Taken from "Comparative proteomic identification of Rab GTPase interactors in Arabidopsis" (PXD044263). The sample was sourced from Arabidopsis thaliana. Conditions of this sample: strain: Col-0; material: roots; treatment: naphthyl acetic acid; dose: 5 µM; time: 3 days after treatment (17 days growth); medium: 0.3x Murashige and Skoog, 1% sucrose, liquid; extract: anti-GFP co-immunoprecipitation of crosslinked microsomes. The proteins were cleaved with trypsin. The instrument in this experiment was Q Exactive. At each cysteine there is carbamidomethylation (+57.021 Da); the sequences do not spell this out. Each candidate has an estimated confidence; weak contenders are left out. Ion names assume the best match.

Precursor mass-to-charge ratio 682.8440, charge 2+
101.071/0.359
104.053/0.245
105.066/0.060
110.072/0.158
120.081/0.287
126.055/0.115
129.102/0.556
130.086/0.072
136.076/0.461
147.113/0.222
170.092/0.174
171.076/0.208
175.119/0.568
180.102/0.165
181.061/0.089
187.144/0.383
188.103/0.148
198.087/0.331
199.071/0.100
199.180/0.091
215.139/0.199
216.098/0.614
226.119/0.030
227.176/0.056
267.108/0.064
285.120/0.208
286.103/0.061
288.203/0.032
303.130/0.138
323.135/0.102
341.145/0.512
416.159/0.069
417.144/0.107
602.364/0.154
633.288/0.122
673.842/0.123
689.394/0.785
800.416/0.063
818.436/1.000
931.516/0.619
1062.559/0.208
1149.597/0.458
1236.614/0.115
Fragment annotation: {"101.07": "a1", "104.05": "immonium M", "175.12": "y1", "188.10": "a2", "198.09": "b2-H2O", "199.07": "b2-NH3", "216.10": "b2", "285.12": "b3-H2O", "286.10": "b3-NH3", "288.20": "y2", "303.13": "b3", "416.16": "b4-H2O", "417.14": "b4-NH3", "602.36": "y5", "673.84": "p-H2O 2+", "689.39": "y6", "818.44": "y7", "931.52": "y8", "1062.56": "y9", "1149.60": "y10", "1236.61": "y11"}
Proposed sequence: QSSMLESSQVIR
Estimated confidence: very strong, 99%
Modifications: none
Molecular formula: C55H97N17O21S
Calculated monoisotopic mass: 1363.6766 Da
Precursor error: -2.3 ppm
Share of listed intensity explained: 61%
Cleavages seen: 9 of 11